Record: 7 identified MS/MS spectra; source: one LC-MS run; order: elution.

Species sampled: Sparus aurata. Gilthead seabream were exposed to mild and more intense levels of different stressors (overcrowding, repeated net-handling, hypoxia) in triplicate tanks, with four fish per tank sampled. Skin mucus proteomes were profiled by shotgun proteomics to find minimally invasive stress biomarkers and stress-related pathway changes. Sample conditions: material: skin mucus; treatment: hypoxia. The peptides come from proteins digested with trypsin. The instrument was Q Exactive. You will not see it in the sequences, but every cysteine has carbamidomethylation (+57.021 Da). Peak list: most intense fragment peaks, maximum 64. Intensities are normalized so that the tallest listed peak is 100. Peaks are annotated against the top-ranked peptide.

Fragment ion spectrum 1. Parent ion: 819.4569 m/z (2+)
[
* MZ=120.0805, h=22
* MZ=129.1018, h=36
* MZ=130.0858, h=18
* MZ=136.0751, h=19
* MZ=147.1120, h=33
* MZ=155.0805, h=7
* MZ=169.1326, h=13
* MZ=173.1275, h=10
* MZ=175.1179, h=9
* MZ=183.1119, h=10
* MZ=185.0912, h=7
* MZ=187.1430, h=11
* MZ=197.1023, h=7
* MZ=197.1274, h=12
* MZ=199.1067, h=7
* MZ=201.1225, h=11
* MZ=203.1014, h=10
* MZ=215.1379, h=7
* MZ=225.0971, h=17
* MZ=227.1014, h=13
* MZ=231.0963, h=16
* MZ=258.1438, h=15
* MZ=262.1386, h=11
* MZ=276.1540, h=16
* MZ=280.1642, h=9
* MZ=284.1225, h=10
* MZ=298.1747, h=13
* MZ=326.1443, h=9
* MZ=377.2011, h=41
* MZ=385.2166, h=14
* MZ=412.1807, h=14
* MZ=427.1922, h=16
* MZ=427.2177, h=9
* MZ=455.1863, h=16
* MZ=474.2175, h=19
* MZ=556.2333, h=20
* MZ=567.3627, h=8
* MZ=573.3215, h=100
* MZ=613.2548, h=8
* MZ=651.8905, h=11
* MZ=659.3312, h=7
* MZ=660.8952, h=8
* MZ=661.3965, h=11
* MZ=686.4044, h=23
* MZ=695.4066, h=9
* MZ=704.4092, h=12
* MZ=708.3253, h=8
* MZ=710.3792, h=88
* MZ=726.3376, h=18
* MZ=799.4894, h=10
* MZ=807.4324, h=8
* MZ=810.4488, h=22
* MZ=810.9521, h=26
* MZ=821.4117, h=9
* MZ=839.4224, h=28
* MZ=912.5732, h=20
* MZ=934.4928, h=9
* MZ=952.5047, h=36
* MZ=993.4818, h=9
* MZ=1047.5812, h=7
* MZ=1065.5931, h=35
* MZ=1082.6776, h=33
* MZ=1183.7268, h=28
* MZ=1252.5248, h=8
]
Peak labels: 147.11 [y1 +K] | 276.15 [y2 +E] | 377.20 [y3 +T] | 573.32 [y5 +PV] | 686.40 [y6 +L] | 799.49 [y7 +L] | 912.57 [y8 +L] | 1082.68 [y10 +GL] | 1183.73 [y11 +T] | 660.90 [y12++ +H] | 704.41 [y13++ +S] | 231.10 [b2 +TE] | 455.19 [b4 +SH] | 556.23 [b5 +T] | 613.25 [b6 +G] | 726.34 [b7 +L] | 839.42 [b8 +L] | 952.50 [b9 +L] | 1065.59 [b10 +L] | 129.10 [y1-H2O] | 130.09 [y1-NH3] | 258.14 [y2-H2O] | 651.89 [y12-H2O++] | 695.41 [y13-H2O++] | 708.33 [b7-H2O] | 821.41 [b8-H2O] | 934.49 [b9-H2O] | 1047.58 [b10-H2O] | 203.10 [a2] | 427.19 [a4] | 810.45 [prec-H2O++] | 169.13 [internal-PV-CO] | 173.13 [internal-VT-CO] | 183.11 [internal-VT-H2O] | 197.10 [internal-SH-CO] | 197.13 [internal-PV] | 201.12 [internal-VT] | 225.10 [internal-SH] | 280.16 [internal-PVT-H2O] | 298.17 [internal-PVT] | 326.14 [internal-SHT] | 427.22 [internal-PVTE] | 661.40 [y12++ isotope] | 810.95 [prec-H2O++ isotope]
Shortlist:
  TESHTGLLLLPVTEK	confident
PTMs: none
Chemical formula: C73H124N18O24
Error: -2.6 ppm
Bond coverage: 12 of 14
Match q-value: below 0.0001
Precursor neutral mass: 1636.899 Da
Order not shown by the fragments: T1-E2, P11-V12

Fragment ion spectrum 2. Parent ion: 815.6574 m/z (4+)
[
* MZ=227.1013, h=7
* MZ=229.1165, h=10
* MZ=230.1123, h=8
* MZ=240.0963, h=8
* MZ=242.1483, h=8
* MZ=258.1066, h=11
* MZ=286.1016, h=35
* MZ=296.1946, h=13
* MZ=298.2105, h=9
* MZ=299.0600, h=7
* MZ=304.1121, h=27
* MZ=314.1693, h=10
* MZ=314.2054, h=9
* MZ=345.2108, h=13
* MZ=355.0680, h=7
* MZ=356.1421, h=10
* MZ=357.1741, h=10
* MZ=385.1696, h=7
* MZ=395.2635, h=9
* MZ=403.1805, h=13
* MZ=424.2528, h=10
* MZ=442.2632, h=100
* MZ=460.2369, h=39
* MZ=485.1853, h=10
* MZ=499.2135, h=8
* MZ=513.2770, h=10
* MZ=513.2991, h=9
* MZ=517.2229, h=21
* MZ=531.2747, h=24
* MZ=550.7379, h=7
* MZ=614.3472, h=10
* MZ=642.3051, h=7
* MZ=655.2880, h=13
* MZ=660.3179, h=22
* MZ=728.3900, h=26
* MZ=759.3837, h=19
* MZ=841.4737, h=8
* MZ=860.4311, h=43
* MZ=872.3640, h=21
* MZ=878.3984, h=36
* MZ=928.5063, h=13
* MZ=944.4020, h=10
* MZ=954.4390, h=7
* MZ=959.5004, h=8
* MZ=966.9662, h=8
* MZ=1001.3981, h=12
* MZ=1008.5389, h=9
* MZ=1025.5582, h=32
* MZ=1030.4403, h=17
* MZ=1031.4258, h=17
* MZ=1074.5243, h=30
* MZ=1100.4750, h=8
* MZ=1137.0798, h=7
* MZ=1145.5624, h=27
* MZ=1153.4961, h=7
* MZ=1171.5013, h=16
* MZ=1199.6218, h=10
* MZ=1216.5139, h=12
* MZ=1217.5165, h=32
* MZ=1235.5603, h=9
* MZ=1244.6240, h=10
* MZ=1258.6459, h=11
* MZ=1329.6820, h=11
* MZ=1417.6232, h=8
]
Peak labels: 345.21 [y3 +PTK] | 442.26 [y4 +P] | 513.30 [y5 +A] | 614.35 [y6 +T] | 728.39 [y7 +N] | 841.47 [y8 +L] | 928.51 [y9 +S] | 1025.56 [y10 +P] | 513.28 [y10++] | 1199.62 [y12 +SS] | 304.11 [b3 +SSE] | 403.18 [b4 +V] | 966.97 [b17++] | 424.25 [y4-H2O] | 1008.54 [y10-NH3] | 286.10 [b3-H2O] | 385.17 [b4-H2O] | 357.17 [internal-VEQ]
Shortlist:
  SSEVEQLSQSEDHLHLLQSSPSLNTAPPTK	fairly confident
PTMs: none
Chemical formula: C138H223N39O52
Error: +0.0 ppm
Bond coverage: 12 of 29
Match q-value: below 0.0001
Precursor neutral mass: 3258.600 Da
Order not shown by the fragments: S1-E3, E5-L17, P28-K30

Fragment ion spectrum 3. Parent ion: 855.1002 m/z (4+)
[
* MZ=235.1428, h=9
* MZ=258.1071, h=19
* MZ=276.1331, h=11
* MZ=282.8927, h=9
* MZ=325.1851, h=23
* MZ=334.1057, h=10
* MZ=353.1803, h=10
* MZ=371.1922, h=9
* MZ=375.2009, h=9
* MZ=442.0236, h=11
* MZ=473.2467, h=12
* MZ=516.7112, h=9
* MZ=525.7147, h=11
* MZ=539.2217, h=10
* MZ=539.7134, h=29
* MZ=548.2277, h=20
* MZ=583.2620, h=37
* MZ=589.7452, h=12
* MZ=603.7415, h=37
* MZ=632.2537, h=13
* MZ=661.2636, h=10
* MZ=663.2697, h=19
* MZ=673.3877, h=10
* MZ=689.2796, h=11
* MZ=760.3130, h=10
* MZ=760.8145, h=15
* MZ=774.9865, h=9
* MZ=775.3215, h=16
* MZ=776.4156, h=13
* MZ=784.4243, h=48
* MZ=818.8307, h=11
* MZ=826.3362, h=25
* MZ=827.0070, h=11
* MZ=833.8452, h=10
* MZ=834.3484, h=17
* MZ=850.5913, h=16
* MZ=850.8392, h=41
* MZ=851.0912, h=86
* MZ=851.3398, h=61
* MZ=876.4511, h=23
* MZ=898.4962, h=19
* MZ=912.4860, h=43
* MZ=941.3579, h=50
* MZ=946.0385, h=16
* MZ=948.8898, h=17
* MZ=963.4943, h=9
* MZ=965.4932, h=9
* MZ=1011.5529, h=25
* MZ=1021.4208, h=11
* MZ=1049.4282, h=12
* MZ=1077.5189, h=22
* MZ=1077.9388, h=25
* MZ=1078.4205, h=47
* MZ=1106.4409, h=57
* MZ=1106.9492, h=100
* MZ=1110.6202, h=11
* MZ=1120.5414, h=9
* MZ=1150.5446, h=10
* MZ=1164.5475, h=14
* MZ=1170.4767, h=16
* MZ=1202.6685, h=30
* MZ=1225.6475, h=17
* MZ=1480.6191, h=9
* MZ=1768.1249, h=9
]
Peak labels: 583.26 [y5] | 760.31 [y14++] | 833.85 [y15++ +F] | 948.89 [y17++ +TE] | 1049.43 [y20++ +GGS] | 1077.94 [y21++ +G] | 1106.44 [y22++ +G] | 1170.48 [y23++ +Q] | 663.27 [b5] | 826.34 [b6 +Y] | 941.36 [b7 +D] | 1078.42 [b8 +H] | 539.71 [b8++] | 603.74 [b9++ +Q] | 632.25 [b10++ +G] | 689.28 [b12++ +GG] | 850.59 [prec-H2O++++] | 850.84 [prec-NH3++++] | 760.81 [y14++ isotope] | 834.35 [y15++ isotope] | 851.09 [prec-NH3++++ isotope] | 851.34 [prec-NH3++++ 2nd isotope] | 1106.95 [y22++ isotope]
Shortlist:
  EFRDDYDHQGGGGSTEFGSSGFRDDDYMGGR	fairly confident
PTMs: none
Chemical formula: C142H197N43O55S
Error: +1.6 ppm
Bond coverage: 12 of 30
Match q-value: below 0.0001
Precursor neutral mass: 3416.372 Da
Order not shown by the fragments: E1-D5, G13-S14, T15-E16, G18-D26, Y27-R31

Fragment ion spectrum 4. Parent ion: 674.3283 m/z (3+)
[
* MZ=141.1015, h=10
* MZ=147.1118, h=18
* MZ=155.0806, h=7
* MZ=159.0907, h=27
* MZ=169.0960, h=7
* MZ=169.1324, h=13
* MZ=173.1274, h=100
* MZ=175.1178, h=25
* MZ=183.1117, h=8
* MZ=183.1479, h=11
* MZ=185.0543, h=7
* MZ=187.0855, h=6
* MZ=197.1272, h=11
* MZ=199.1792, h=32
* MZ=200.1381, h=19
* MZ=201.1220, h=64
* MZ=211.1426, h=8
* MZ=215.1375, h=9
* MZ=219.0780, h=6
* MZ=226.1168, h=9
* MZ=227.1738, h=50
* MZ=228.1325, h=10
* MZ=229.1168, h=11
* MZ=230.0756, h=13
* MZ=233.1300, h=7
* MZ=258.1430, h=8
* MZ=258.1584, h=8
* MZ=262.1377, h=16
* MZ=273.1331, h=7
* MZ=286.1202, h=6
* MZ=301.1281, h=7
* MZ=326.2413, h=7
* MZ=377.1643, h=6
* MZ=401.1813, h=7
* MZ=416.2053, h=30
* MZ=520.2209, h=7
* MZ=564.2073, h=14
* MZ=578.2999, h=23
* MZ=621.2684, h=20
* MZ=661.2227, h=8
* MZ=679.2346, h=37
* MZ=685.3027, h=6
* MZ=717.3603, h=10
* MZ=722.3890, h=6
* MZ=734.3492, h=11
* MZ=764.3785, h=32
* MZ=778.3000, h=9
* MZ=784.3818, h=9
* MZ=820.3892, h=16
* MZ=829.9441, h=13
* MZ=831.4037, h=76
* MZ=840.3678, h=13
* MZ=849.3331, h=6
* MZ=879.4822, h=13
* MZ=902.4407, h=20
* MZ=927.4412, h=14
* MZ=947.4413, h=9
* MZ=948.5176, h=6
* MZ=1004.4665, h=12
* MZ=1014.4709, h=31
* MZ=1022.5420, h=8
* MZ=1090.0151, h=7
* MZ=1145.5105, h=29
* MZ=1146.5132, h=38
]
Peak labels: 147.11 [y1 +K] | 520.22 [y4 +DEE] | 621.27 [y5 +T] | 734.35 [y6 +L] | 831.40 [y7 +P] | 416.21 [y7++] | 902.44 [y8 +A] | 227.17 [b2 +IL] | 326.24 [b3 +V] | 258.14 [y2-H2O] | 199.18 [a2] | 401.18 [internal-VPGM[+15.9949]] | 685.30 [internal-PLTDEE]
Shortlist:
  ILVPGM[+15.9949]YDDVAPLTDEEK	fairly confident
PTMs: oxidation on M6
Chemical formula: C89H141N19O32S
Error: -4.0 ppm
Bond coverage: 8 of 17
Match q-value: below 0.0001
Precursor neutral mass: 2019.963 Da
Order not shown by the fragments: P4-V10, D15-E17

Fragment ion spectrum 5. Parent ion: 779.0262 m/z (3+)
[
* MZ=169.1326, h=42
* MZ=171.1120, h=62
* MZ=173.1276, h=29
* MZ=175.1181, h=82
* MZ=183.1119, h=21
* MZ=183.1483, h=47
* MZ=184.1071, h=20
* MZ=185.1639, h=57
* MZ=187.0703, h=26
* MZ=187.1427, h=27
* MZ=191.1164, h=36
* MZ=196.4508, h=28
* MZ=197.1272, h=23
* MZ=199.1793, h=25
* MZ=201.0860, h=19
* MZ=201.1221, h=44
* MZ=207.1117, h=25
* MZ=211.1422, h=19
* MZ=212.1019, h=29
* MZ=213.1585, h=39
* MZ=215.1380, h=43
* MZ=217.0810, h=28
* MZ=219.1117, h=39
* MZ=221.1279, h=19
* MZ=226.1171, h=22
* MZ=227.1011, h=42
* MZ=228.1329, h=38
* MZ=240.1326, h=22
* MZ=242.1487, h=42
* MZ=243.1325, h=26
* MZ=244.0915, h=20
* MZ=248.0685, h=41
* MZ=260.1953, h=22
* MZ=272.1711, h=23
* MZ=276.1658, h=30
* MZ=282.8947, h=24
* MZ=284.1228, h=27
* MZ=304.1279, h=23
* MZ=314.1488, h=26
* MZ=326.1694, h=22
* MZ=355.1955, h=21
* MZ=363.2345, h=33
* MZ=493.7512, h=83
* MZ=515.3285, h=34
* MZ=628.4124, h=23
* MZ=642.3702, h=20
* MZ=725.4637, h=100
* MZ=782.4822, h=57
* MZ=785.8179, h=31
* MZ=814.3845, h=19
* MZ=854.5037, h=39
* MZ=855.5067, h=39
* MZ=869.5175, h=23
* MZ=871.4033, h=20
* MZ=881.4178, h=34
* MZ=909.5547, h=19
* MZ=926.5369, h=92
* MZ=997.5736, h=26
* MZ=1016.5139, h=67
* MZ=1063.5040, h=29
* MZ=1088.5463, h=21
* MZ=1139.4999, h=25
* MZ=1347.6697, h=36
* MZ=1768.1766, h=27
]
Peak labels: 175.12 [y1 +R] | 515.33 [y4 +NIL] | 628.41 [y5 +L] | 725.46 [y6 +P] | 363.23 [y6++] | 782.48 [y7 +G] | 869.52 [y8 +S] | 926.54 [y9 +G] | 997.57 [y10 +A] | 248.07 [b2 +SC] | 244.09 [internal-DAG] | 284.12 [internal-GPE] | 326.17 [internal-PEV] | 355.20 [internal-SGPL]
Shortlist:
  SCFGPEVDSEDDAGSGPLNILR	fairly confident
PTMs: only the fixed ones
Chemical formula: C97H151N27O38S
Error: +5.7 ppm
Bond coverage: 9 of 21
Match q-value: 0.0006
Precursor neutral mass: 2334.057 Da
Order not shown by the fragments: S1-C2, F3-D12, N19-L21

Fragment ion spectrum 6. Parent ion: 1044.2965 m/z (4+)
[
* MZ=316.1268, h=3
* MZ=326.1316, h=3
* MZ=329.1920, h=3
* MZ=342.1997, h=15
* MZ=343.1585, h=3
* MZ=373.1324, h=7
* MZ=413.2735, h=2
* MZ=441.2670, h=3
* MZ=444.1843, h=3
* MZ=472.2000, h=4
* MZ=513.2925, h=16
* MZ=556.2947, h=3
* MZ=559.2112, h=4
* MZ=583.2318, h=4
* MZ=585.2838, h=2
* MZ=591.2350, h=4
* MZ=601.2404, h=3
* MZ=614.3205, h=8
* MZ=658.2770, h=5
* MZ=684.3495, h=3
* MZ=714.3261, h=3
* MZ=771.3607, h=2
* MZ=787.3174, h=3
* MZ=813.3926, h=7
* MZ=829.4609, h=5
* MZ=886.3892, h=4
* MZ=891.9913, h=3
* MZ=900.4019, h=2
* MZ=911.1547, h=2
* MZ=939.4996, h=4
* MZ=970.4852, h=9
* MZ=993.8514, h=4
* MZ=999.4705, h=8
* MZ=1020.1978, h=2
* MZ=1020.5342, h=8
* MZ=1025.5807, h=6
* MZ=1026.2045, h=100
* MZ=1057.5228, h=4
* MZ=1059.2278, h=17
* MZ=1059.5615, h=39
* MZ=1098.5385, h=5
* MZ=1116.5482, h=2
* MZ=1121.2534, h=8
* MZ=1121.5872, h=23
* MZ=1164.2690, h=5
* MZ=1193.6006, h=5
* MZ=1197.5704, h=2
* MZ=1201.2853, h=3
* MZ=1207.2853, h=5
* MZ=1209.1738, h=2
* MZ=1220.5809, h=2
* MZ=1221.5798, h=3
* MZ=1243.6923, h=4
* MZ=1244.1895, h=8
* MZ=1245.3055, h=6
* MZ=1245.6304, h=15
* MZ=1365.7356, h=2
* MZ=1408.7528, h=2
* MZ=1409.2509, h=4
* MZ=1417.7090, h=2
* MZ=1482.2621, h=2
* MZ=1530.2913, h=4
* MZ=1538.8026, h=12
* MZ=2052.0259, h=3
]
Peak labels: 329.19 [y3 +PGR] | 1025.58 [y10] | 513.29 [y10++] | 891.99 [y17++] | 1243.69 [y23++] | 829.46 [y23+++] | 1408.75 [y26++ +SQD] | 939.50 [y26+++] | 993.85 [y27+++ +Y] | 1538.80 [y28++ +P] | 1026.20 [y28+++] | 1059.23 [y29+++ +V] | 1121.25 [y30+++ +W] | 1164.27 [y31+++ +E] | 1245.31 [y33+++ +DQ] | 342.20 [b3 +LVE] | 441.27 [b4 +V] | 556.29 [b5 +D] | 684.35 [b6 +Q] | 813.39 [b7 +E] | 999.47 [b8 +W] | 1098.54 [b9 +V] | 1530.29 [y28-NH3++] | 413.27 [a4] | 316.13 [internal-EW] | 343.16 [internal-VDQ] | 373.13 [internal-DQE] | 444.18 [internal-QEW] | 472.20 [internal-EVDQ] | 559.21 [internal-DQEW] | 591.24 [internal-PYSQD] | 1059.56 [y29+++ isotope] | 1121.59 [y30+++ isotope] | 1244.19 [y23++ isotope] | 1245.63 [y33+++ isotope] | 1409.25 [y26++ isotope]
Shortlist:
  LVEVDQEWVPYSQDASLYLRPTFIGIEPSLGVSRPGR	fairly confident
PTMs: none
Chemical formula: C190H293N49O57
Error: +0.8 ppm
Bond coverage: 13 of 36
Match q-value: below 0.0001
Precursor neutral mass: 4173.157 Da
Order not shown by the fragments: L1-E3, S12-D14, A15-R20, P21-E27, P28-R34, P35-R37

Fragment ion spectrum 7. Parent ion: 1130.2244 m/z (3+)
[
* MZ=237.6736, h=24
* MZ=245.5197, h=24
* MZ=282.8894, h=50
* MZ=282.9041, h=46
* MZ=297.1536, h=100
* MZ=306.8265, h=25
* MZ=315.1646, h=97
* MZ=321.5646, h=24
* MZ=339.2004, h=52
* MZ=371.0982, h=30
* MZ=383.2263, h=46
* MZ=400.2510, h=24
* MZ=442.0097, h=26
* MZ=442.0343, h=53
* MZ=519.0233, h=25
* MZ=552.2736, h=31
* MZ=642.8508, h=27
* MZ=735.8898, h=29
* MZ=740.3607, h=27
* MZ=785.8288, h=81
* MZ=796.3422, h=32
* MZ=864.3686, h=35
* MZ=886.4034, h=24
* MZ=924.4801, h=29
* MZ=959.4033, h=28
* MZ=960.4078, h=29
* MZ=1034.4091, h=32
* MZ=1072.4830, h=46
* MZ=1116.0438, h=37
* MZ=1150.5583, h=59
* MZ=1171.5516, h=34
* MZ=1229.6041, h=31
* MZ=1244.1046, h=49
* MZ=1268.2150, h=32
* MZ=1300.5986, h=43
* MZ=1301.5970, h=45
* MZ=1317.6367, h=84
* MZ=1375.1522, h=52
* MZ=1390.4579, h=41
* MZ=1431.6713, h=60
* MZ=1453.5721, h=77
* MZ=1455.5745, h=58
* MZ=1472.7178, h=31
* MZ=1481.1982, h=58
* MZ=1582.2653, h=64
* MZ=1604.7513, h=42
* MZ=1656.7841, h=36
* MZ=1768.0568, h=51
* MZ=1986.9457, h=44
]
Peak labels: 552.27 [y4] | 796.34 [y6 +ED] | 959.40 [y7 +Y] | 1072.48 [y8 +L] | 1171.55 [y9 +V] | 1300.60 [y10 +E] | 1656.78 [y13 +DKI] | 1986.95 [y17] | 1150.56 [y20++ +AEI] | 1431.67 [y24++] | 1481.20 [y25++ +V] | 315.16 [b3 +LNS] | 297.15 [b3-H2O] | 960.41 [y7 isotope] | 1301.60 [y10 isotope]
Shortlist:
  LNSIVNDFWAEISGSVDKIEVLYEDETFR	fairly confident
PTMs: none
Chemical formula: C153H230N36O51
Error: +0.1 ppm
Bond coverage: 12 of 28
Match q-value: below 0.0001
Precursor neutral mass: 3387.651 Da
Order not shown by the fragments: L1-S3, N6-W9, A10-I12, S13-V16, D17-I19, E24-D25, E26-R29